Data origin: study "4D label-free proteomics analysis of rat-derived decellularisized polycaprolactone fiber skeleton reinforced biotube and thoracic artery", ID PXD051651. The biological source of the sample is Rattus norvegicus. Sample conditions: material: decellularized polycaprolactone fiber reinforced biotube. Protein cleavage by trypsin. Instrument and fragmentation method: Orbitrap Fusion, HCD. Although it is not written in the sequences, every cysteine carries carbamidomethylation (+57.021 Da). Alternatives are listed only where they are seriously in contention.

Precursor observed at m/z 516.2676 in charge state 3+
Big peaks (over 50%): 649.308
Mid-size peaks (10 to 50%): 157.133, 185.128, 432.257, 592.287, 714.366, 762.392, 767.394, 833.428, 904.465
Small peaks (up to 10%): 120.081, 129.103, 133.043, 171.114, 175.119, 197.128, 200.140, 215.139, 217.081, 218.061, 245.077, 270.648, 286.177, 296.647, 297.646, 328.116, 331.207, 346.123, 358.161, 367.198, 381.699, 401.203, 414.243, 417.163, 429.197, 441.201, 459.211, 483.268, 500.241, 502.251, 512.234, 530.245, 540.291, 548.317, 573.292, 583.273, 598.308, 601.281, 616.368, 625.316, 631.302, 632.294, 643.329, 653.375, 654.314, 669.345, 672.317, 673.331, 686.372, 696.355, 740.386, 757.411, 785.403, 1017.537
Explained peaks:
133.043	Imm-C(cam)
157.133	a2
171.114	internal-LG
175.119	y1
185.128	b2
197.128	internal-LT-H2O
215.139	internal-LT
217.081	internal-TD
218.061	internal-GC
245.077	internal-DE
286.177	b3
296.647	y5++
328.116	internal-TDE-H2O
331.207	y3
346.123	internal-TDE
358.161	internal-DEL
381.699	y7++
401.203	b4
414.243	y4-H2O
429.197	internal-DELA
432.257	y4
459.211	internal-LTDE
502.251	a5
512.234	b5-H2O
530.245	b5
592.287	y5
625.316	b6-H2O
643.329	b6
649.308	y6
686.372	a7
696.355	b7-H2O
714.366	b7
757.411	a8
762.392	y7
767.394	b8-H2O
785.403	b8
833.428	y8
904.465	y9
Proposed peptides:
1. ALTDELAALGCTGVR [almost certain]
Theoretical neutral mass: 1545.7821 Da
Mass error: -0.7 ppm
Matched intensity: 84%
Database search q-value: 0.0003
Taxon: Rattus norvegicus
Precursor neutral mass: 1545.781 Da